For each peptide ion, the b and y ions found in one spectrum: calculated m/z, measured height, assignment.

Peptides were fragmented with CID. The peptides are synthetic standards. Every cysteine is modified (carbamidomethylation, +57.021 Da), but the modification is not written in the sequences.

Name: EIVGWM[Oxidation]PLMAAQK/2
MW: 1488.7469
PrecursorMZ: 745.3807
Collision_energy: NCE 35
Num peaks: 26
243.134 30 b2
275.171 20 y2
342.202 40 b3
346.208 60 y3
399.224 20 b4
417.246 240 y4
453.233 30 y8^2+
546.272 60 y9^2+
548.286 140 y5
574.783 120 y10^2+
585.303 110 b5
624.317 999 y11^2+
661.370 20 y6
680.859 20 y12^2+
732.339 230 b6
758.423 969 y7
829.391 20 b7
905.458 669 y8
942.475 50 b8
1073.516 150 b9
1091.538 140 y9
1144.553 80 b10
1148.559 470 y10
1215.590 50 b11
1247.628 80 y11
1343.649 50 b12

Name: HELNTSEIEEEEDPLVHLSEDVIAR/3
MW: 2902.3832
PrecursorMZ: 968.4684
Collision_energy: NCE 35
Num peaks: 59
351.693 10 y6^2+
359.240 20 y3
380.193 20 b3
395.209 10 y7^2+
458.309 190 y4
462.725 10 b8^2+
494.236 80 b4
520.280 190 y9^2+
527.246 20 b9^2+
569.814 100 y10^2+
573.336 120 y5
595.283 30 b5
626.356 30 y11^2+
656.289 30 b11^2+
674.883 929 y12^2+
682.315 40 b6
702.378 90 y6
732.396 130 y13^2+
778.323 20 b13^2+
789.410 549 y7
796.918 80 y14^2+
811.358 130 b7
826.850 50 b14^2+
861.439 120 y15^2+
883.392 70 b15^2+
902.494 480 y8
924.442 290 b8
925.960 130 y16^2+
932.926 90 b16^2+
990.481 90 y17^2+
1001.455 170 b17^2+
1039.553 839 y9
1047.023 110 y18^2+
1053.485 150 b9
1057.997 140 b18^2+
1101.513 30 b19^2+
1111.545 100 y19^2+
1138.621 130 y10
1155.061 80 y20^2+
1166.035 80 b20^2+
1182.527 100 b10
1205.585 120 y21^2+
1223.548 200 b21^2+
1251.706 60 y11
1262.606 310 y22^2+
1273.083 40 b22^2+
1311.570 80 b11
1319.148 999 y23^2+
1329.625 50 b23^2+
1348.758 260 y12
1365.143 90 b24^2+
1383.669 250 y24^2+
1440.613 90 b12
1463.785 50 y13
1555.639 609 b13
1592.828 30 y14
1721.870 20 y15
1765.776 40 b15
1864.845 90 b16

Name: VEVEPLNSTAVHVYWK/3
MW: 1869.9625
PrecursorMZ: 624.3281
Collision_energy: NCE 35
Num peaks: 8
229.118 90 b2
328.187 20 b3
457.229 30 b4
602.809 10 y10^2+
707.878 400 y12^2+
772.399 180 y13^2+
821.933 999 y14^2+
886.454 70 y15^2+

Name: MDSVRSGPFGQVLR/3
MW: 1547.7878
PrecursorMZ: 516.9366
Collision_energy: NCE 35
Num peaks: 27
175.119 20 y1
247.075 130 b2
258.169 20 y4^2+
286.679 40 y5^2+
288.203 50 y2
334.107 30 b3
367.169 20 b7^2+
387.271 90 y3
408.740 90 y7^2+
415.695 40 b8^2+
433.175 10 b4
437.251 30 y8^2+
480.767 60 y9^2+
489.229 70 b9^2+
558.817 160 y10^2+
572.352 150 y5
581.769 40 b11^2+
589.276 20 b5
608.352 80 y11^2+
631.303 180 b12^2+
651.867 609 y12^2+
676.308 30 b6
687.845 10 b13^2+
709.381 999 y13^2+
719.420 40 y6
733.330 40 b7
816.473 10 y7

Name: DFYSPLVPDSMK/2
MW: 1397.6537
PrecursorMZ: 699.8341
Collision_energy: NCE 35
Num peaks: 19
263.103 70 b2
338.670 20 y6^2+
426.166 140 b3
443.739 80 y8^2+
487.255 30 y9^2+
513.198 260 b4
568.786 170 y10^2+
577.265 999 y5
610.251 40 b5
642.321 20 y11^2+
676.333 90 y6
723.335 40 b6
789.417 20 y7
822.403 759 b7
886.470 609 y8
973.502 310 y9
1121.515 10 b10
1136.566 120 y10
1252.555 50 b11